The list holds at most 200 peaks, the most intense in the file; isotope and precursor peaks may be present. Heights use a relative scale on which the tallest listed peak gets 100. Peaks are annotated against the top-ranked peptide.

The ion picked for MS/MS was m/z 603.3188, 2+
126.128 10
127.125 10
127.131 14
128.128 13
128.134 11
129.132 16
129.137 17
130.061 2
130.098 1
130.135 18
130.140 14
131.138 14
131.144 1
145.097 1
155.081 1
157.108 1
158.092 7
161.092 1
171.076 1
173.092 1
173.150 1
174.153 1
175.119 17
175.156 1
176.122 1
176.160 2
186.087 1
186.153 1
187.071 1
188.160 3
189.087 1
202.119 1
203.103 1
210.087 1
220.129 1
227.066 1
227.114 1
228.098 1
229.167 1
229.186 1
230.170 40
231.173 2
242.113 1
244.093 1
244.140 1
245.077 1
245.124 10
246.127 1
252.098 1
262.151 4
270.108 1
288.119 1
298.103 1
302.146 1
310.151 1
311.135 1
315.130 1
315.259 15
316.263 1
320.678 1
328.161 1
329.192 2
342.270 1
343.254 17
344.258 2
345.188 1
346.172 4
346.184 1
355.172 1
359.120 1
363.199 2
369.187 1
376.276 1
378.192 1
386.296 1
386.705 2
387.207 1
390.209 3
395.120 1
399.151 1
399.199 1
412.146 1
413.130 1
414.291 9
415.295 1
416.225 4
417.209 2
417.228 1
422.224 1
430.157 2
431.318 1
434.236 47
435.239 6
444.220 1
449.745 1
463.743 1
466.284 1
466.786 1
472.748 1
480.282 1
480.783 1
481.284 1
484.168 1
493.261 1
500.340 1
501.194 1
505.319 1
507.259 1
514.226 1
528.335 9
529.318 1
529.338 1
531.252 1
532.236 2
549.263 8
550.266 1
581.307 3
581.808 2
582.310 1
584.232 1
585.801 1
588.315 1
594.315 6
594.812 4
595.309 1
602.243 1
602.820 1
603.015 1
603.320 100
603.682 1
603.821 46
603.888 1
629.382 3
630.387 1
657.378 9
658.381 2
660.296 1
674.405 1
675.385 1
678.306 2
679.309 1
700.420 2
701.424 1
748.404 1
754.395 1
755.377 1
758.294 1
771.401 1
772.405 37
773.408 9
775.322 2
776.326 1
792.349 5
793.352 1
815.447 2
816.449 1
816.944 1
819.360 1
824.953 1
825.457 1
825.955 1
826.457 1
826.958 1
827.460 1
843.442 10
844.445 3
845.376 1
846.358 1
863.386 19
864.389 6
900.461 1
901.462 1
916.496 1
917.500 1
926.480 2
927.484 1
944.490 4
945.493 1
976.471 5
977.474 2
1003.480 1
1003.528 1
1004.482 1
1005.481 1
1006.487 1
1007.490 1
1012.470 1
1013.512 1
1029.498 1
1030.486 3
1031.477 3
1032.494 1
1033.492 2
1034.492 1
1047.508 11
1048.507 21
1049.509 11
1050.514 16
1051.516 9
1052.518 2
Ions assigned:
126.13 → reporter ion
127.13 → reporter ion
127.13 → reporter ion
128.13 → reporter ion
128.13 → reporter ion
129.13 → reporter ion
129.14 → reporter ion
130.14 → reporter ion
130.14 → reporter ion
131.14 → reporter ion
131.14 → reporter ion
145.10 → int. AT-CO
155.08 → int. AT-H2O
157.11 → y1-H2O
158.09 → y1-NH3
161.09 → int. TS-CO
171.08 → int. TS-H2O
173.09 → int. AT
175.12 → y1
176.12 → y1 iso1
186.09 → int. AN
187.07 → int. DA
189.09 → int. TS
227.07 → int. ED-H2O
230.17 → tag ion
231.17 → tag ion iso1
244.09 → int. NE
244.14 → y2-H2O
245.08 → int. ED
245.12 → y2-NH3
246.13 → y2-NH3 iso1
262.15 → y2
270.11 → int. DAT-H2O
288.12 → int. DAT
315.13 → int. ANE
315.26 → a1
316.26 → a1 iso1
343.25 → b1
344.26 → b1 iso1
345.19 → y3-H2O
346.17 → y3-NH3
359.12 → int. NED
363.20 → y3
386.30 → a2
414.29 → b2
415.30 → b2 iso1
416.23 → y4-H2O
417.21 → y4-NH3
417.23 → y4-H2O iso1
430.16 → int. ANED
434.24 → y4
435.24 → y4 iso1
500.34 → a3
528.34 → b3
529.34 → b3 iso1
531.25 → y5-H2O
532.24 → y5-NH3
549.26 → y5
550.27 → y5 iso1
594.32 → precursor-H2O++
594.81 → precursor-H2O++ iso1
595.31 → precursor-H2O++ iso2
603.32 → precursor++
603.82 → precursor++ iso1
629.38 → a4
630.39 → a4 iso1
657.38 → b4
658.38 → b4 iso1
660.30 → y6-H2O
678.31 → y6
679.31 → y6 iso1
754.40 → b5-H2O
755.38 → b5-NH3
772.41 → b5
773.41 → b5 iso1
775.32 → y7-NH3
776.33 → y7-NH3 iso1
792.35 → y7
793.35 → y7 iso1
815.45 → a6
816.45 → a6 iso1
843.44 → b6
844.45 → b6 iso1
845.38 → y8-H2O
846.36 → y8-NH3
863.39 → y8
864.39 → y8 iso1
916.50 → a7
917.50 → a7 iso1
926.48 → b7-H2O
927.48 → b7-H2O iso1
944.49 → b7
945.49 → b7 iso1
1013.51 → b8-H2O
Possible peptides:
1) [TMT6plex]-IANEDATSR | firm
Formula: C46[13C]4H85N14[15N]O19 | Calculated mass: 1204.6251 Da | Precursor mass error: -1.7 ppm | Matched intensity: 80% | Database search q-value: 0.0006 | Protein match: LD36024p (Dmel\CG6398, Q9VX17) | Protein positions: 111-119 | Protein's organism: Drosophila melanogaster | Measured neutral mass: 1204.623 Da

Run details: Sample source (organism): Drosophila melanogaster. Conditions of this sample: run type: fraction series; strain: w1118; material: thorax (skeletal muscle), male; mixed conditions: age 1 week and 8 weeks; fraction: 3. The digest was prepared with trypsin. Acquisition details: instrument Orbitrap Fusion, fragmentation HCD.